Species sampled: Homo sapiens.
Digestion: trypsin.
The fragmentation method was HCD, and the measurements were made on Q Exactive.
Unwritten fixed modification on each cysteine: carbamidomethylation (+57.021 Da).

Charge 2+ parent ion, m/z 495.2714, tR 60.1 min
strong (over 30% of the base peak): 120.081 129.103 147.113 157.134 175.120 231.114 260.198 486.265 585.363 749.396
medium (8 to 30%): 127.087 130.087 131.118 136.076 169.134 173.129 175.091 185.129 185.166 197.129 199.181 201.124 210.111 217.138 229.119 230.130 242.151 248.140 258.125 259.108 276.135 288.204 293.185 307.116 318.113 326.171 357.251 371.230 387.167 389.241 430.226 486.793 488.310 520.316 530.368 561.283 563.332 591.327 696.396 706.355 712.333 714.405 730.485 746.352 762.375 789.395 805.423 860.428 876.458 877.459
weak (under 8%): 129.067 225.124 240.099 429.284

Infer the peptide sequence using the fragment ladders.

The precursor's neutral mass is 988.528 Da, given m/z 495.2714 and charge 2+.

In the y series, reading runs from the C-terminus and begins at water plus a proton (19.018):
y1 147.113: +128.095 = K
y2 260.198: +113.085 = L/I
y3 389.241: +129.043 = E
y4 488.310: +99.069 = V
y5 585.363: +97.053 = P
y6 714.405: +129.042 = E
Interval from the last y ion to the full peptide (MH+): 275.13 = a gap consistent with F + Q, or K + M(+15.99)

That gives <275.13>EPVELK; these steps do not settle the rest. L is written for L/I.

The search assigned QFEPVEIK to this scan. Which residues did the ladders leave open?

275.13: QF, 275.127 by calculation
The whole peptide comes to 988.523 Da, against 988.528 measured.

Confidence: very strong
What each peak is:
585.363: y5
129.103: y1-H2O
147.113: y1
120.081: Imm-F
260.198: y2
486.265: parent-H2O++
712.333: b6-H2O
130.087: y1-NH3
326.171: internal EPV
293.185: y5++
387.167: b3-H2O
696.396: y6-H2O
371.230: y3-H2O
259.108: b2-NH3
714.405: y6
248.140: a2
258.125: b2-H2O
276.135: b2
389.241: y3
488.310: y4